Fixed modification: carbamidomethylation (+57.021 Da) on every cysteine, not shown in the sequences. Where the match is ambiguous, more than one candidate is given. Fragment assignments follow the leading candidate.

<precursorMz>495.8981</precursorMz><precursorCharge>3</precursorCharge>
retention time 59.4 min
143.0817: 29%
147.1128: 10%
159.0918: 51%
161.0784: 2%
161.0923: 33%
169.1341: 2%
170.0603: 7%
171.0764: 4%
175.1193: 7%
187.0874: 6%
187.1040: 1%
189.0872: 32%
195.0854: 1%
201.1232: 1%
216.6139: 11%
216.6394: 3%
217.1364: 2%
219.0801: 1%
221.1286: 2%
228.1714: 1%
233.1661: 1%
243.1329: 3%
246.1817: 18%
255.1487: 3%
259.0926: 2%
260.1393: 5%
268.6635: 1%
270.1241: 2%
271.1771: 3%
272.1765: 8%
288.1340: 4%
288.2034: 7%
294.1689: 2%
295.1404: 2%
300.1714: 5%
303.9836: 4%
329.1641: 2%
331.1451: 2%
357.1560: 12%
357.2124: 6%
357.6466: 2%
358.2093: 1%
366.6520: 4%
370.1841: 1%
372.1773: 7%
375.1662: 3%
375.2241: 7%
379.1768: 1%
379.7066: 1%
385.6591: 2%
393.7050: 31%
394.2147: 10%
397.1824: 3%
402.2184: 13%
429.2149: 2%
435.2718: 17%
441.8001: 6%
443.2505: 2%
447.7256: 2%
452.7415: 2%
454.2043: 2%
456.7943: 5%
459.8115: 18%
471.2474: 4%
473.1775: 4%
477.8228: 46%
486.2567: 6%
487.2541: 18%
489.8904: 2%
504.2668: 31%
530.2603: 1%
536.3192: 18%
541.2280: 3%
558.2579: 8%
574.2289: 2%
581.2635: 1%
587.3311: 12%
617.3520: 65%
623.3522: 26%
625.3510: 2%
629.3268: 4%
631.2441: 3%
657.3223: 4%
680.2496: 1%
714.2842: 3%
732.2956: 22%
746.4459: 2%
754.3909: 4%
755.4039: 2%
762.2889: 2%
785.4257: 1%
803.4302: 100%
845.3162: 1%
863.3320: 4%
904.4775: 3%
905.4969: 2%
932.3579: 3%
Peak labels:
- 175.1193: y1
- 288.2034: y2
- 435.2718: y3
- 536.3192: y4
- 268.6635: y4^2
- 623.3522: y5
- 754.3909: y6
- 397.1824: b4
- 454.2043: b5
- 732.2956: b7
- 366.6520: b7^2
- 863.3320: b8
- 271.1771: y2-NH3
- 379.1768: b4-H2O
- 714.2842: b7-H2O
- 357.6466: b7-H2O^2
- 932.3579: b9-H2O
- 489.8904: p-H2O^3
Peptide call: TGTHGYDMSTFIR
ID confidence: very high
Not ruled out: -
Calculated monoisotopic mass: 1484.6718 Da
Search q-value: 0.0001
Neutral mass: 1484.672 Da
Residues whose order the peaks leave open: T1-H4, Y6-D7
Apparently also in the isolation window: STWLEEVK [z=2] - y1 147.1128, b2 189.0872, y2 246.1817, b3 375.1662, y3 375.2241, y4 504.2668, y5 617.3520, y6 803.4302, y7 904.4775

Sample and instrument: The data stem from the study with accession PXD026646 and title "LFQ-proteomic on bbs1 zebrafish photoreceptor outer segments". Species sampled: Danio rerio. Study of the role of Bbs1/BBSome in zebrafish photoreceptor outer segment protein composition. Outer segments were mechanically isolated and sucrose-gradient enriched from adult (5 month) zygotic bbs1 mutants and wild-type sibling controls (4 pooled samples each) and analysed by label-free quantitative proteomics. Sample details: material: photoreceptor outer segments (retina); genotype: bbs1 knockout; time: adult, 5 months; extract: sucrose gradient enriched outer segments. For digestion, trypsin was used. Instrument: Q Exactive HF, HCD.